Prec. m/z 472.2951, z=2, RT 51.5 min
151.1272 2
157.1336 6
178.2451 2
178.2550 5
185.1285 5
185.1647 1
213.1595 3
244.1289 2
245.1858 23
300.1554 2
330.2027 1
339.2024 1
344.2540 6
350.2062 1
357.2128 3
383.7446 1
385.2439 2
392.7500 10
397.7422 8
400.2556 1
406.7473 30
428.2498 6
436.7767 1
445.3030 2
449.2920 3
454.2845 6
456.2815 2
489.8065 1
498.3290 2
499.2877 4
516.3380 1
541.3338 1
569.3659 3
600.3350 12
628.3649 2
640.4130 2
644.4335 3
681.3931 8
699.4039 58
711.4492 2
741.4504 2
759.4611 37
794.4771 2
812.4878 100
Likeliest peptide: ALDKATVLL
Certainty: confident, 99%
Next best: none
Mods: none; Formula: C43H78N10O13; Calculated mass: 942.5750 Da; Backbone bonds with an ion: 8 of 8; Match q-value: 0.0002; Protein's organism: Homo sapiens; Order not fixed by the main ion series: none
Annotated peaks: 157.1336 [a2], 185.1285 [b2], 185.1647 [int. VL-CO], 213.1595 [int. VL], 244.1289 [int. DK], 245.1858 [y2], 300.1554 [b3], 344.2540 [y3], 350.2062 [b7(2+)], 357.2128 [int. LDK], 385.2439 [int. ATVL], 397.7422 [b8-H2O(2+)], 400.2556 [a4], 406.7473 [b8(2+)], 428.2498 [b4], 436.7767 [y8(2+)], 445.3030 [y4], 498.3290 [y5-H2O], 499.2877 [b5], 516.3380 [y5], 600.3350 [b6], 644.4335 [y6], 681.3931 [b7-H2O], 699.4039 [b7], 741.4504 [y7-H2O], 759.4611 [y7], 794.4771 [b8-H2O], 812.4878 [b8]

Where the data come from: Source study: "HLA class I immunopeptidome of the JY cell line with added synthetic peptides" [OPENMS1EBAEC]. The sample is from Homo sapiens. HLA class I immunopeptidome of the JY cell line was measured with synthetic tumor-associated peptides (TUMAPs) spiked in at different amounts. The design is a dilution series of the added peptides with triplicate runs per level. Sample details: strain: JY cell line. The samples were not digested with a protease. The fragments were produced by CID.